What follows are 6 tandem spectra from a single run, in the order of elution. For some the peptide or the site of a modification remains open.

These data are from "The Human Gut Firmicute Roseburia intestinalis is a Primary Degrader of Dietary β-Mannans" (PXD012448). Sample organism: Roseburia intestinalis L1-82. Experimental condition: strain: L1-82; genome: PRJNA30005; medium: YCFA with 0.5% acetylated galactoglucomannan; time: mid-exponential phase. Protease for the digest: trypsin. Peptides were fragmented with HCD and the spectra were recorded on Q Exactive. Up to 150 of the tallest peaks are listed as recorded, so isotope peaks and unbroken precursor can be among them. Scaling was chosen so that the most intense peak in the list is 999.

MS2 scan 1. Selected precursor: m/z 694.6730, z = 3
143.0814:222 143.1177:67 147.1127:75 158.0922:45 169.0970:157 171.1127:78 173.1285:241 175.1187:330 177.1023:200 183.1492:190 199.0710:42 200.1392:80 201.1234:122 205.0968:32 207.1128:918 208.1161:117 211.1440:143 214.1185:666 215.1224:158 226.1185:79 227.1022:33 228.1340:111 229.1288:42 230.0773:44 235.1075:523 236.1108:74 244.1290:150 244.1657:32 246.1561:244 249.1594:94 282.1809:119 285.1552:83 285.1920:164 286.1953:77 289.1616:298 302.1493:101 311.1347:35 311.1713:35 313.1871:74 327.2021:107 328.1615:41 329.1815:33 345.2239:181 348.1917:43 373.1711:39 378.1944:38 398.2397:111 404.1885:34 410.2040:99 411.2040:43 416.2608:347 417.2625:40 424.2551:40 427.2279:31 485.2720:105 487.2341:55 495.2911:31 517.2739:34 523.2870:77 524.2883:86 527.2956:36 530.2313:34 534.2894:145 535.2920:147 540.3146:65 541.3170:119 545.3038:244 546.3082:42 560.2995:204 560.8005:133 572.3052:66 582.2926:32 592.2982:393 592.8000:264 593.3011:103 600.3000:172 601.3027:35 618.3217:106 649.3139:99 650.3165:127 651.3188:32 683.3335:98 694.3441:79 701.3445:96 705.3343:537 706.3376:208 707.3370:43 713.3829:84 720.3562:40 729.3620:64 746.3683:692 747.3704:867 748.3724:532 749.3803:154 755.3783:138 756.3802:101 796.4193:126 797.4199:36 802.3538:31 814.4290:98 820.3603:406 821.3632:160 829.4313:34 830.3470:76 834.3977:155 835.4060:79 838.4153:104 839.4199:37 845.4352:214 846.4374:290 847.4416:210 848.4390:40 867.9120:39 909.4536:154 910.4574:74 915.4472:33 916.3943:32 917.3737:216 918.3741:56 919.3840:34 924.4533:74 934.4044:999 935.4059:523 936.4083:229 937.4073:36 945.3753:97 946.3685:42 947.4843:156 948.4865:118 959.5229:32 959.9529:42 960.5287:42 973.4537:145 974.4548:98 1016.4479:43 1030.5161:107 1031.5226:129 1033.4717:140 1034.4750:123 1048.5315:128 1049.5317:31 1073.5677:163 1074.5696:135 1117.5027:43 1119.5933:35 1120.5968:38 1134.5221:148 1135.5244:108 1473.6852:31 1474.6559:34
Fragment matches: 158.0922 y1-NH3 | 175.1187 y1 | 207.1128 a2 | 208.1161 a2 iso1 | 228.1340 int. GGI | 229.1288 y2-NH3 | 235.1075 b2 | 236.1108 b2 iso1 | 246.1561 y2 | 329.1815 int. GGIT | 345.2239 y3 | 348.1917 b3 | 373.1711 int. DKE | 416.2608 y4 | 417.2625 y4 iso1 | 527.2956 y5-H2O | 545.3038 y5 | 546.3082 y5 iso1 | 705.3343 y6 | 706.3376 y6 iso1 | 707.3370 y6 iso2 | 720.3562 b6 | 802.3538 y7-H2O | 820.3603 y7 | 821.3632 y7 iso1 | 834.3977 b8 | 835.4060 b8 iso1 | 916.3943 y8-H2O | 917.3737 y8-NH3 | 918.3741 y8-NH3 iso1 | 919.3840 y8-NH3 iso2 | 934.4044 y8 | 935.4059 y8 iso1 | 936.4083 y8 iso2 | 937.4073 y8 iso3 | 947.4843 b9 | 948.4865 b9 iso1 | 1016.4479 y9-NH3 | 1030.5161 b10-H2O | 1031.5226 b10-H2O iso1 | 1033.4717 y9 | 1034.4750 y9 iso1 | 1048.5315 b10 | 1049.5317 b10 iso1 | 1117.5027 y10-NH3 | 1134.5221 y10 | 1135.5244 y10 iso1
Suggested sequence: AYIDKEGGITVNDC(cam)EAVAR selected as M+1
Match confidence: 0.99
Calculated monoisotopic mass: 2079.9895 Da

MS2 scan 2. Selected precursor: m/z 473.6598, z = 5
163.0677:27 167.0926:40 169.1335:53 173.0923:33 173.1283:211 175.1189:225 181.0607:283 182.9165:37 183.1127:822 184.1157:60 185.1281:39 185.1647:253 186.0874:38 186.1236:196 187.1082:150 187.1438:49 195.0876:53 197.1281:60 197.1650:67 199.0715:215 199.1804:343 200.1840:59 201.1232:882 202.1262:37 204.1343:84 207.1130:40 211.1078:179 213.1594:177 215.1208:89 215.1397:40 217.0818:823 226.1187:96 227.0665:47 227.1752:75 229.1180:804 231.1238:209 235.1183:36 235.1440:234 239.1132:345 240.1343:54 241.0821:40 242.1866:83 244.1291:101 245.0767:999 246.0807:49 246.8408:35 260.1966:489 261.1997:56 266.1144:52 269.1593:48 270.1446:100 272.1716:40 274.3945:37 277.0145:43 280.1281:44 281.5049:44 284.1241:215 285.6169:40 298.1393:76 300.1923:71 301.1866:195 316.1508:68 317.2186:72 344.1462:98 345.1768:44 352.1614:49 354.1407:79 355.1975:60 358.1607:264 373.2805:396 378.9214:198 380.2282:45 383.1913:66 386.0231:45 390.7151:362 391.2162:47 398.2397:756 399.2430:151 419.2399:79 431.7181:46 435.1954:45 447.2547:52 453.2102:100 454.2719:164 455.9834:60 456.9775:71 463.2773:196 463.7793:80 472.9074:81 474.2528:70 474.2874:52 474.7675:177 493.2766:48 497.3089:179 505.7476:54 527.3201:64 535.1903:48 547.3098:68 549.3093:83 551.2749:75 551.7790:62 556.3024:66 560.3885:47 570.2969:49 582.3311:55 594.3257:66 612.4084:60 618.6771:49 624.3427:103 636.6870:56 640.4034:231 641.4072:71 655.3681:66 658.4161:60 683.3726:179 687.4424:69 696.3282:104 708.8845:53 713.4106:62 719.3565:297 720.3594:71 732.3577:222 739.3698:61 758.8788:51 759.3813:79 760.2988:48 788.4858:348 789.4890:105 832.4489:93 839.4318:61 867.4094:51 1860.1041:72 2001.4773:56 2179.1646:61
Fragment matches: 187.1438 y3(2+) | 201.1232 a2 | 202.1262 a2 iso1 | 211.1078 b2-H2O | 226.1187 int. VGS-H2O | 229.1180 b2 | 242.1866 y2-H2O | 244.1291 int. VGS | 260.1966 y2 | 261.1997 y2 iso1 | 298.1393 int. DVT-H2O | 300.1923 int. SVL | 316.1508 int. DVT | 344.1462 int. DEV | 345.1768 int. GSVT | 352.1614 int. HDV | 354.1407 int. THD | 358.1607 b3 | 373.2805 y3 | 453.2102 int. VTHD | 454.2719 y9-H2O(2+) | 463.2773 y9(2+) | 463.7793 y9(2+) iso1 | 527.3201 y10(2+) | 612.4084 y6-H2O | 687.4424 y7 | 713.4106 y14(2+) | 788.4858 y8 | 789.4890 y8 iso1
Suggested sequence: LDEVGSVTHDVTGKHTGASVLLK selected as M+1
Match confidence: 0.99
Calculated monoisotopic mass: 2362.2492 Da | Taxon: Roseburia intestinalis

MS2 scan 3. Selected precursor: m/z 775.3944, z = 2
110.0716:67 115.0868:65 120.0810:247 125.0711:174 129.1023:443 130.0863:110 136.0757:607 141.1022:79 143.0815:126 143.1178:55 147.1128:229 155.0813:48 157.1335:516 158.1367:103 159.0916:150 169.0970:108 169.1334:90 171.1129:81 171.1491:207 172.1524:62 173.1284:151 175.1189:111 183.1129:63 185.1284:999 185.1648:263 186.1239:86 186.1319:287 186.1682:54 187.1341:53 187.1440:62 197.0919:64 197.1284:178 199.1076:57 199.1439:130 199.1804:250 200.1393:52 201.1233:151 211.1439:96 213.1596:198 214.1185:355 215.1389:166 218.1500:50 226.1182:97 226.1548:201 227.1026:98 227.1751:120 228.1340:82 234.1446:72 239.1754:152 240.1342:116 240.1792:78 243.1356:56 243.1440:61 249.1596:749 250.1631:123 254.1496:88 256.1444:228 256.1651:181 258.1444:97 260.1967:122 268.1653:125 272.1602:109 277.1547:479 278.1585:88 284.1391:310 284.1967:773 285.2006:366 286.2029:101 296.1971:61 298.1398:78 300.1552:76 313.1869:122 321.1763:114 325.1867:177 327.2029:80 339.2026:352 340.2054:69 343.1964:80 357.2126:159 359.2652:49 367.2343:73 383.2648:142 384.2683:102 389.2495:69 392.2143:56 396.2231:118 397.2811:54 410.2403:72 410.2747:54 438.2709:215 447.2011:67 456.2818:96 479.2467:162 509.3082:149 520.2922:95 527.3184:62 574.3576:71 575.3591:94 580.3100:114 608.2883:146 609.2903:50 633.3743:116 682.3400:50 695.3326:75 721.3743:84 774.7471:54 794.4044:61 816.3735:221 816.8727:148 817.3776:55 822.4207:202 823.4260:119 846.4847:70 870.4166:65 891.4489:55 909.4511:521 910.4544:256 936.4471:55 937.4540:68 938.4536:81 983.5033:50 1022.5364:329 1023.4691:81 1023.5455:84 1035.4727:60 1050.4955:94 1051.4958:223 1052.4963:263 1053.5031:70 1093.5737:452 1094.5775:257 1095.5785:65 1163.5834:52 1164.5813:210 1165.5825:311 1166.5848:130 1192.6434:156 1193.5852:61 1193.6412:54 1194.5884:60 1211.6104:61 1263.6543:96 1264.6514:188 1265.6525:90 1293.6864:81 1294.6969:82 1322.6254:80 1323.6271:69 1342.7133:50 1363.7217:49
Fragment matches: 136.0757 immonium Y | 175.1189 y1 | 199.1804 a2 | 227.1751 b2 | 580.3100 y4 | 695.3326 y5 | 794.4044 y6 | 1023.4691 y8 | 1193.5852 y10 | 1194.5884 y10 iso1 | 1322.6254 y11 | 1323.6271 y11 iso1
Suggested sequence: LLEGLNDVDYIER selected as M+1
Match confidence: 0.25

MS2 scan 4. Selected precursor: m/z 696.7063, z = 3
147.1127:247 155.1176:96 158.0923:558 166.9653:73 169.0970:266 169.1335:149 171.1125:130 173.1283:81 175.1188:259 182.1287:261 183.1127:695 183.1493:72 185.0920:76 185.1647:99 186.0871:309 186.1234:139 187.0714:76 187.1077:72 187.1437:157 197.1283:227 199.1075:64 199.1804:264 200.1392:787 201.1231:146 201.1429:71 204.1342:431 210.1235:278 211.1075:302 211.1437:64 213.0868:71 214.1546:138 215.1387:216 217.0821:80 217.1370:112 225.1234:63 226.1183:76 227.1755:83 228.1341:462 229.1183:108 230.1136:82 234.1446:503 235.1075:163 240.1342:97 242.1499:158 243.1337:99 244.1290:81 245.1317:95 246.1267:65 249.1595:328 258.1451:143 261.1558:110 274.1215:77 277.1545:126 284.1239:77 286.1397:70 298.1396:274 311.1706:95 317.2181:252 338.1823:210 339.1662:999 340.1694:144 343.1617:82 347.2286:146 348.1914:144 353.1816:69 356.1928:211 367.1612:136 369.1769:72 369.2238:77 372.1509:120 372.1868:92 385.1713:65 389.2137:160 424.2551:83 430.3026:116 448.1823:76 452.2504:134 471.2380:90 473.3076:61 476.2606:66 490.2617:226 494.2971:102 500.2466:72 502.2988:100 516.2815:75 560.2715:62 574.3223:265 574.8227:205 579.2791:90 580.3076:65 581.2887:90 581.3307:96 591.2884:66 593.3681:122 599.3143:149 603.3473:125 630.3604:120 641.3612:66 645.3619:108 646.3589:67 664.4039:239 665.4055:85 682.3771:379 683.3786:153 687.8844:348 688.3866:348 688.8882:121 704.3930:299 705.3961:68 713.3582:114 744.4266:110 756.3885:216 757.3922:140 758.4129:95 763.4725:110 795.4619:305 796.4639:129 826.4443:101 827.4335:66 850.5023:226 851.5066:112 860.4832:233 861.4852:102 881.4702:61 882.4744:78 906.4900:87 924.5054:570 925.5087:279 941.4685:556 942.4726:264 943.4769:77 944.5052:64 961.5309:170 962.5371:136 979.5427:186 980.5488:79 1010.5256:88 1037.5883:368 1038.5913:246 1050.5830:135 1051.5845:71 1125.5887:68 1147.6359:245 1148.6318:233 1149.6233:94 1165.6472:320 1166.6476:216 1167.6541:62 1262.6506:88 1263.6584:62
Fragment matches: 147.1127 y1 | 158.0923 a2 | 186.0871 b2 | 186.1234 y2-H2O | 187.1077 y2-NH3 | 204.1342 y2 | 240.1342 int. SVA-H2O | 258.1451 int. SVA | 284.1239 int. DPA | 298.1396 int. PAE | 317.2181 y3 | 343.1617 int. NLD | 348.1914 int. AYL | 372.1509 b4 | 385.1713 int. PAES | 430.3026 y4 | 471.2380 b9(2+) | 500.2466 b5 | 574.3223 y11(2+) | 574.8227 y11(2+) iso1 | 593.3681 y5 | 599.3143 b6 | 664.4039 y6 | 665.4055 y6 iso1 | 713.3582 b7 | 763.4725 y7 | 826.4443 b8 | 850.5023 y8 | 851.5066 y8 iso1 | 941.4685 b9 | 942.4726 b9 iso1 | 943.4769 b9 iso2 | 961.5309 y9-H2O | 962.5371 y9-H2O iso1 | 979.5427 y9 | 980.5488 y9 iso1 | 1050.5830 y10 | 1051.5845 y10 iso1 | 1147.6359 y11 | 1148.6318 y11 iso1
Suggested sequence: (cam)-GAGEKVNLDPAESVAYLIGK
Match confidence: 0.70

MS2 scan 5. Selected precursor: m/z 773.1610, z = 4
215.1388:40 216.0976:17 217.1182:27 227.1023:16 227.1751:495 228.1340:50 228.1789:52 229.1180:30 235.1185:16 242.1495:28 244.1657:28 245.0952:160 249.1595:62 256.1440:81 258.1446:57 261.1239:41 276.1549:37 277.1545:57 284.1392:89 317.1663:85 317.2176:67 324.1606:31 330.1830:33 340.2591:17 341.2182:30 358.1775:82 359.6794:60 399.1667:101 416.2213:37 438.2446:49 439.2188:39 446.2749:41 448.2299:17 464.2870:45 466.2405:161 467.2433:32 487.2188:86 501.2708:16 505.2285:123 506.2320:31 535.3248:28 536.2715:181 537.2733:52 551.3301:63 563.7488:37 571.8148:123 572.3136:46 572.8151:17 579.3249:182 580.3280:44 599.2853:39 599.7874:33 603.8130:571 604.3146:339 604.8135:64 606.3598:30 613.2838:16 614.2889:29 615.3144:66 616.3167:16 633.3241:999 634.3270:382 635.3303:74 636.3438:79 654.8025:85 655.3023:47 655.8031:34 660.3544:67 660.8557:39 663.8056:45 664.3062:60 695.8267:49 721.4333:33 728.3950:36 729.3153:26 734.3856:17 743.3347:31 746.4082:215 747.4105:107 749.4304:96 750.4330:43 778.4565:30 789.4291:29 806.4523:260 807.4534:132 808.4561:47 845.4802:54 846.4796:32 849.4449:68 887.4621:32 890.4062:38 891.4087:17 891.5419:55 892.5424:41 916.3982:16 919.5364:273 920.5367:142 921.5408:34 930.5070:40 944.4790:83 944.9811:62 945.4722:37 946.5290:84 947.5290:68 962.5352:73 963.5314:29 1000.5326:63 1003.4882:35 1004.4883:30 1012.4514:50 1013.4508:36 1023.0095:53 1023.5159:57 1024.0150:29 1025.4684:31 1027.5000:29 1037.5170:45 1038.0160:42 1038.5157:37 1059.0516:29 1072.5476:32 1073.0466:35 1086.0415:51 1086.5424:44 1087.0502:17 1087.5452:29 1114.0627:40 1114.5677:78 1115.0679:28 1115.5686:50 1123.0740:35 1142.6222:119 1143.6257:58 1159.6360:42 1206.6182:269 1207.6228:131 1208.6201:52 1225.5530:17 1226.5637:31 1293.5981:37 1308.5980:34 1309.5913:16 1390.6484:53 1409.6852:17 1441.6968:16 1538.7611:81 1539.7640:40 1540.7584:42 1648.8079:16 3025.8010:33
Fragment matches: 216.0976 int. NT | 228.1340 b2 | 229.1180 int. DL | 256.1440 int. PW-CO | 258.1446 y2-H2O | 261.1239 int. PY | 276.1549 y2 | 284.1392 int. PW | 317.1663 y5(2+) | 341.2182 int. IGIG | 358.1775 int. PPY | 399.1667 int. PWD | 438.2446 a4 | 439.2188 y3 | 448.2299 b4-H2O | 466.2405 b4 | 467.2433 b4 iso1 | 487.2188 int. PPYE | 536.2715 y4 | 537.2733 y4 iso1 | 551.3301 a5 | 579.3249 b5 | 580.3280 b5 iso1 | 615.3144 y5-H2O | 616.3167 y5-H2O iso1 | 633.3241 y5 | 634.3270 y5 iso1 | 635.3303 y5 iso2 | 636.3438 b6 | 721.4333 a7 | 728.3950 y6-H2O | 746.4082 y6 | 747.4105 y6 iso1 | 749.4304 b7 | 750.4330 b7 iso1 | 778.4565 a8 | 789.4291 b8-NH3 | 806.4523 b8 | 807.4534 b8 iso1 | 808.4561 b8 iso2 | 845.4802 y7 | 846.4796 y7 iso1 | 891.5419 a9 | 892.5424 a9 iso1 | 919.5364 b9 | 920.5367 b9 iso1 | 921.5408 b9 iso2 | 944.4790 y17(2+) | 944.9811 y17(2+) iso1 | 946.5290 y8 | 947.5290 y8 iso1 | 1023.0095 b19(2+) | 1023.5159 b19(2+) iso1 | 1024.0150 b19(2+) iso2 | 1037.5170 y18(2+) | 1038.0160 y18(2+) iso1 | 1038.5157 y18(2+) iso2 | 1072.5476 b20(2+) | 1073.0466 b20(2+) iso1 | 1086.0415 y19(2+) | 1086.5424 y19(2+) iso1 | 1087.0502 y19(2+) iso2 | 1087.5452 y19(2+) iso3 | 1114.0627 b21-H2O(2+) | 1114.5677 b21-NH3(2+) | 1115.0679 b21-NH3(2+) iso1 | 1115.5686 b21-NH3(2+) iso2 | 1123.0740 b21(2+) | 1159.6360 y11
Suggested sequence: LNTHIGIGIPWDLDRNN(deam)GGVTVLPPYEK
Match confidence: 0.85
Close rivals: LNTHIGIGIPWDLDRN(deam)NGGVTVLPPYEK (confidence 0.15)
Positional isomers that this scan does not fully resolve.
Calculated monoisotopic mass: 3088.5982 Da

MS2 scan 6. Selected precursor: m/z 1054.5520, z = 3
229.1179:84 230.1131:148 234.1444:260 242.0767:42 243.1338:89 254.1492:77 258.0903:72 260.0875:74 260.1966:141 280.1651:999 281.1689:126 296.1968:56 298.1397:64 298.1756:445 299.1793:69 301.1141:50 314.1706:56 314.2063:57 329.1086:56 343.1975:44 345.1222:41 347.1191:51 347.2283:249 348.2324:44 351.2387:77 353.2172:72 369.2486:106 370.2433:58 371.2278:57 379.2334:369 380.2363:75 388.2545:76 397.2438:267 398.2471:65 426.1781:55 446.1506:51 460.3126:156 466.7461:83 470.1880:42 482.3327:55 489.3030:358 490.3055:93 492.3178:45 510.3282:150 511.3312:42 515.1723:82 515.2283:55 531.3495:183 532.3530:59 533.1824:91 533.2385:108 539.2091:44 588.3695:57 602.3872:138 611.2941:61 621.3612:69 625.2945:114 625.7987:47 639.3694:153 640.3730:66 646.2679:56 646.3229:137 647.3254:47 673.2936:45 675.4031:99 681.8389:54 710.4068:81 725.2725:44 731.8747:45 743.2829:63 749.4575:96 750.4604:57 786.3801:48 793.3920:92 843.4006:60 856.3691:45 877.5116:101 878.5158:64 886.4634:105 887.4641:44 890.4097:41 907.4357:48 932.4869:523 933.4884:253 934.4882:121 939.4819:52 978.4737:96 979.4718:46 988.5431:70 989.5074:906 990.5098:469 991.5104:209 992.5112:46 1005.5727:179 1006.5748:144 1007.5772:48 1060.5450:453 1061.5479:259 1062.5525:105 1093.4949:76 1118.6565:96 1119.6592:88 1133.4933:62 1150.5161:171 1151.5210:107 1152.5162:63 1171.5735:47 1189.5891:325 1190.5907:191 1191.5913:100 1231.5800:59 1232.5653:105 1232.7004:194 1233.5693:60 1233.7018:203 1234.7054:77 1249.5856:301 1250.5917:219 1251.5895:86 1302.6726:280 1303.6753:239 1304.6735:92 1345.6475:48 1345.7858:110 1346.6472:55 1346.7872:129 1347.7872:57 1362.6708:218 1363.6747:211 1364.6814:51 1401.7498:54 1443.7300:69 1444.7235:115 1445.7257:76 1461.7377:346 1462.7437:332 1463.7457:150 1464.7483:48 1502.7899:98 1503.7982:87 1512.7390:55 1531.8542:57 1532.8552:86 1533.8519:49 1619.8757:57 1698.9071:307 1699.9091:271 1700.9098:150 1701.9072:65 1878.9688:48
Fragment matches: 230.1131 int. TQ | 243.1338 int. LE | 258.0903 int. PC(cam) | 260.1966 y2 | 280.1651 int. PVT-H2O | 281.1689 int. PVT-H2O iso1 | 296.1968 int. VPV | 298.1756 int. PVT | 299.1793 int. PVT iso1 | 301.1141 int. NAD | 314.1706 int. LEA | 314.2063 int. TVL | 343.1975 int. TQI | 345.1222 int. PC(cam)S | 369.2486 int. GVLV | 370.2433 y3-H2O | 371.2278 y3-NH3 | 388.2545 y3 | 397.2438 int. VPVT | 398.2471 int. VPVT iso1 | 466.7461 y8(2+) | 489.3030 y4 | 490.3055 y4 iso1 | 510.3282 int. PVTVL | 511.3312 int. PVTVL iso1 | 515.2283 b5-H2O | 533.2385 b5 | 588.3695 y5 | 639.3694 int. PVTVLE | 640.3730 int. PVTVLE iso1 | 646.3229 b6 | 647.3254 b6 iso1 | 673.2936 int. PC(cam)SVTQ | 675.4031 y6 | 793.3920 b7 | 890.4097 b8-NH3 | 907.4357 b8 | 932.4869 y8 | 933.4884 y8 iso1 | 934.4882 y8 iso2 | 978.4737 b9 | 979.4718 b9 iso1 | 989.5074 y9 | 990.5098 y9 iso1 | 991.5104 y9 iso2 | 992.5112 y9 iso3 | 1005.5727 y19(2+) | 1060.5450 y10 | 1061.5479 y10 iso1 | 1062.5525 y10 iso2 | 1093.4949 b10 | 1133.4933 b11-NH3 | 1150.5161 b11 | 1151.5210 b11 iso1 | 1152.5162 b11 iso2 | 1171.5735 y11-H2O | 1189.5891 y11 | 1190.5907 y11 iso1 | 1191.5913 y11 iso2 | 1231.5800 b12-H2O | 1232.5653 b12-NH3 | 1233.5693 b12-NH3 iso1 | 1249.5856 b12 | 1250.5917 b12 iso1 | 1251.5895 b12 iso2 | 1302.6726 y12 | 1303.6753 y12 iso1 | 1304.6735 y12 iso2 | 1345.6475 b13-NH3 | 1346.6472 b13-NH3 iso1 | 1362.6708 b13 | 1363.6747 b13 iso1 | 1364.6814 b13 iso2 | 1401.7498 y13 | 1443.7300 b14-H2O | 1444.7235 b14-NH3 | 1445.7257 b14-NH3 iso1 | 1461.7377 b14 | 1462.7437 b14 iso1 | 1463.7457 b14 iso2 | 1464.7483 b14 iso3 | 1502.7899 y14 | 1503.7982 y14 iso1 | 1698.9071 y16 | 1699.9091 y16 iso1 | 1700.9098 y16 iso2 | 1701.9072 y16 iso3
Suggested sequence: VGM(ox)TQIFNADGVLVPVTVLEAGPC(cam)SVTQIK selected as M+2
Match confidence: 0.99
Calculated monoisotopic mass: 3158.6356 Da | Taxon: Roseburia intestinalis